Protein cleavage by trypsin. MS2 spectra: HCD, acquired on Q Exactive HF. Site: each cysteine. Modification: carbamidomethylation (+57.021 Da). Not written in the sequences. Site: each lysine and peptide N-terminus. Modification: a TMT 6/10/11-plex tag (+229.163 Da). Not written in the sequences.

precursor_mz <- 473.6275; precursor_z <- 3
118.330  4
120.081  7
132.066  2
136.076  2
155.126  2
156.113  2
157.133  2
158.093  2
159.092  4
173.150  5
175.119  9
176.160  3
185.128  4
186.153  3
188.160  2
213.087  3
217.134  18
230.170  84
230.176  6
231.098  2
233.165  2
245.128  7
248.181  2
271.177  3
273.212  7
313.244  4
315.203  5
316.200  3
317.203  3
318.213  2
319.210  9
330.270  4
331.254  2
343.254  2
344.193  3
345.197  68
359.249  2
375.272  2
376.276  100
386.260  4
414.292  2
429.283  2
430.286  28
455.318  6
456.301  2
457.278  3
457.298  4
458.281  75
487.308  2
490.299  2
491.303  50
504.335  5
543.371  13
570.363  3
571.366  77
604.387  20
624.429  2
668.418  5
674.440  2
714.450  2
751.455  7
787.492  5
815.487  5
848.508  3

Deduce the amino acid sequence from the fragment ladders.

The 3+ precursor ion, m/z 473.6275, has neutral mass 1417.861 Da.

For the y series, read from the C-terminus and start from water plus a proton (19.018):
y1 376.276: +357.258 = K(+229.16)
y2 491.303: +115.027 = D
y3 604.387: +113.084 = L/I
y4 751.455: +147.068 = F
y5 848.508: +97.053 = P
MH+ exceeds the last y ion by 570.36, corresponding to an unread stretch

b series read N-terminus first; origin at a proton (1.007):
b1 345.197: +344.190 = D with the terminal +229.16
b2 458.281: +113.084 = L/I
b3 571.366: +113.085 = L/I
b4 668.418: +97.052 = P
b5 815.487: +147.069 = F
Final b -> MH+ less water: 585.37 = an unread stretch

Record: peptide DIIPFIDK, matched; mass 1417.859 Da, calculated. The ladders do not distinguish L from I.

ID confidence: 0.99
Annotation:
y1 376.276
y2 491.303
y3 604.387
y4 751.455
y5 848.508
b1 345.197
b2 458.281
b3 571.366
b4 668.418
b5 815.487
y1-NH3 359.249
a1 317.203
a2 430.286
a3 543.371
a5 787.492
int(PF-CO) 217.134
int(PF) 245.128
F immonium 120.081
whole tag 230.170